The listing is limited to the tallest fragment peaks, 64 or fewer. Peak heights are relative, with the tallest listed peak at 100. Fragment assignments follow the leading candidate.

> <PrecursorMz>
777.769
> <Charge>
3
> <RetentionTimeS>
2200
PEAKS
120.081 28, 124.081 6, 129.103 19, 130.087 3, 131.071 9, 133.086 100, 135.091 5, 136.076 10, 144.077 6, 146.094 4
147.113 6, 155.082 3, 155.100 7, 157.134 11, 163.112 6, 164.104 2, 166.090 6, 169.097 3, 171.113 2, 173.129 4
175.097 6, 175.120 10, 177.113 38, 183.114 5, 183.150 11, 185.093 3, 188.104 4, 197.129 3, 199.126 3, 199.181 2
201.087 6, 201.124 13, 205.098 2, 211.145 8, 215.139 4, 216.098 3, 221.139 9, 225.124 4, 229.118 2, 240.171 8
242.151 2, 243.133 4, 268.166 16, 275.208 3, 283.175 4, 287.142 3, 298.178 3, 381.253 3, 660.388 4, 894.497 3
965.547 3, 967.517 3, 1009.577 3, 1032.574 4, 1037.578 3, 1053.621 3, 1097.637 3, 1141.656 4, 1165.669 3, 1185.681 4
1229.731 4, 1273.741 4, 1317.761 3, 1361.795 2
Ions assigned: 147.113 -> y1, 275.208 -> y2, 1037.578 -> y8, 1165.669 -> y9, 1032.574 -> y17 2+, 268.166 -> b2, 381.253 -> b3, 129.103 -> y1-H2O, 130.087 -> y1-NH3, 967.517 -> y16-NH3 2+, 240.171 -> a2, 120.081 -> immonium F
Candidate: (+26)-LQLETEIEALKEELLFMKK (confidence 35%) / something unlisted (confidence 65%)
Measured neutral mass: 2330.285 Da

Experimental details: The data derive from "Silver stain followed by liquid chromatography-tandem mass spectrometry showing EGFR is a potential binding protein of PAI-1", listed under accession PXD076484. organism=Homo sapiens. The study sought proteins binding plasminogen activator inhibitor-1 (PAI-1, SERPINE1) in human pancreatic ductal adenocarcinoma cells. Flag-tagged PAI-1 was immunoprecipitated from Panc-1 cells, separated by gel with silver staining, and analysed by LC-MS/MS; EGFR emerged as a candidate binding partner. Experimental condition: strain: Panc-1; material: pancreatic ductal adenocarcinoma cells; treatment: pull-down with bait Flag-PAI-1; extract: anti-Flag immunoprecipitate. The protease used was trypsin. These are HCD spectra acquired on Q Exactive Plus.